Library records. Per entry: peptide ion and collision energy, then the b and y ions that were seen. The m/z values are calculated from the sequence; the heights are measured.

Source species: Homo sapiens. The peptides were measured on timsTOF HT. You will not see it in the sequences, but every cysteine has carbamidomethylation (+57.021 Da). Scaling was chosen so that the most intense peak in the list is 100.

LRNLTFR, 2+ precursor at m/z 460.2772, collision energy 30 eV
423.24	51	y3
536.32	19	y4
598.37	100	b5
650.36	62	y5
745.44	54	b6

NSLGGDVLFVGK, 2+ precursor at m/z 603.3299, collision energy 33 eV
303.20	28	y3
450.27	23	y4
643.30	60	b7
777.45	24	y7
834.47	38	y8
891.49	100	y9
1002.53	31	b10
1004.58	29	y10

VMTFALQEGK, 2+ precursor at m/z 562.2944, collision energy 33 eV
204.13	47	y2
231.12	33	b2
461.24	39	y4
574.32	7	y5
645.36	31	y6
663.35	11	b6
791.41	76	b7
792.43	18	y7
893.47	23	y8
920.45	100	b8
977.48	63	b9

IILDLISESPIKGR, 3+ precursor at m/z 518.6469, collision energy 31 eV
227.18	59	b2
455.29	37	b4
570.37	96	y5
657.40	30	y6
664.38	54	y12^2
720.92	100	y13^2
786.45	22	y7
873.48	30	y8

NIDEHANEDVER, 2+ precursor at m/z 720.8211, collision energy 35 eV
343.16	60	b3
403.23	28	y3
472.20	14	b4
609.26	15	b5
647.30	62	y5
680.30	20	b6
761.34	100	y6
832.38	32	y7
923.39	14	b8
969.44	33	y8
1038.41	17	b9
1098.48	20	y9
1137.48	37	b10
1213.51	21	y10

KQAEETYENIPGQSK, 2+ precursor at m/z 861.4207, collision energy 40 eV
419.22	51	y4
516.28	46	y5
687.33	100	b6
1136.56	28	y10
1206.56	30	b10

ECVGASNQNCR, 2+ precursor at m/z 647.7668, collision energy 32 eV
290.08	69	b2
449.19	43	y3
691.29	58	y5
778.33	49	y6
849.36	100	y7
906.38	76	y8
1005.45	48	y9

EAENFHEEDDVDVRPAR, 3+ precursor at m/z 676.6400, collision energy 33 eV
299.69	100	y5^2
330.13	56	b3
406.74	87	y7^2
444.17	57	b4
586.29	35	y10^2
591.24	38	b5
650.81	32	y11^2
719.34	46	y12^2
792.87	22	y13^2
849.90	39	y14^2
1216.44	25	b10

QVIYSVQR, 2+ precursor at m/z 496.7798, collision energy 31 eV
303.18	29	y2
341.22	25	b3
402.25	22	y3
489.28	30	y4
504.28	14	b4
652.34	82	y5
765.43	100	y6
864.49	13	y7